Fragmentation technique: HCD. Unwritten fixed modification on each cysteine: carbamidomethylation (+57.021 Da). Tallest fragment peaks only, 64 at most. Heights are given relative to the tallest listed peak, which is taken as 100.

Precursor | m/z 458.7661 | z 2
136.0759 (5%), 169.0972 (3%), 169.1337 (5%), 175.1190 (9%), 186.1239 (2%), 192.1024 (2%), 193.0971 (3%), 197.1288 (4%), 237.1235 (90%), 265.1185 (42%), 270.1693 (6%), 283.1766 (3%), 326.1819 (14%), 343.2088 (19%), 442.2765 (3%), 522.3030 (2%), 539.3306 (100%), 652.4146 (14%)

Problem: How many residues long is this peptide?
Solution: The peptide has 8 residues.

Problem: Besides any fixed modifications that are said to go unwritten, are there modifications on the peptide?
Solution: Negative.

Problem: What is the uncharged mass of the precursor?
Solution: A neutral mass of 915.518 Da follows from (m/z − 1.00728) × 2.

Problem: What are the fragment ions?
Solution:
mz,ion
175.1190,y1
343.2088,y3
442.2765,y4
539.3306,y5
270.1693,y5^2
652.4146,y6
265.1185,b2
326.1819,y3-NH3
522.3030,y5-NH3
237.1235,a2
169.0972,int(PA)
169.1337,int(PV-CO)
197.1288,int(PV)
136.0759,imm. Y

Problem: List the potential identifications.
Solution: TYIPVPAR
Conf.: 0.99

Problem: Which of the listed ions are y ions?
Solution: y1, y3, y4, y5 and y6.

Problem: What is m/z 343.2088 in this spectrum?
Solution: The peak at m/z 343.2088 is the ion y3, which here means the last 3 residues (PAR), charge 1+.